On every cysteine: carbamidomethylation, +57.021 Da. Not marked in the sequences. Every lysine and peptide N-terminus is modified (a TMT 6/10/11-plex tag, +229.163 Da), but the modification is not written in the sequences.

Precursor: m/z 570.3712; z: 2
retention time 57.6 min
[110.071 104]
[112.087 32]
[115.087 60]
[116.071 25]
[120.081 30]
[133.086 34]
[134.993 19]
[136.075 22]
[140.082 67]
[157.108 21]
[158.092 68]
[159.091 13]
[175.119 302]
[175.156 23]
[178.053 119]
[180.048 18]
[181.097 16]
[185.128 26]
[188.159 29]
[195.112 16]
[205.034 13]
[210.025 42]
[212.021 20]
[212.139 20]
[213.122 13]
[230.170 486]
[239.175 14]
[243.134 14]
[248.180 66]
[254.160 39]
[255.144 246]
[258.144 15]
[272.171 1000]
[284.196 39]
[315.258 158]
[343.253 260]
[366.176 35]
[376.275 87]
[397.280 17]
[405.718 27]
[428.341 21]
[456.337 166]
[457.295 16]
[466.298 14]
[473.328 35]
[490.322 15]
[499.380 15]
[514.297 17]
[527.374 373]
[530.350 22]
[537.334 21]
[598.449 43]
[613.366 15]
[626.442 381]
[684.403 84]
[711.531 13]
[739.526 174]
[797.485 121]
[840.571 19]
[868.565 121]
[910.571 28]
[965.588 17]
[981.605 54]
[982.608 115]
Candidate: IIAVLEPR, 65%; ILAVLEPR, 35%
These differ only by I and L, which have the same mass.
Marked peaks under the best match: 112.087 is imm(R-NH3); 157.108 is y1-H2O; 158.092 is y1-NH3; 175.119 is y1; 185.128 is int IA; 230.170 is intact tag; 243.134 is int LE; 254.160 is y2-H2O; 255.144 is y2-NH3; 272.171 is y2; 284.196 is int IAV; 315.258 is a1; 343.253 is b1; 397.280 is int IAVL; 428.341 is a2; 456.337 is b2; 499.380 is a3; 514.297 is y4; 527.374 is b3; 598.449 is a4; 613.366 is y5; 626.442 is b4; 684.403 is y6; 711.531 is a5; 739.526 is b5; 797.485 is y7; 840.571 is a6; 868.565 is b6

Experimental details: The digest was prepared with trypsin.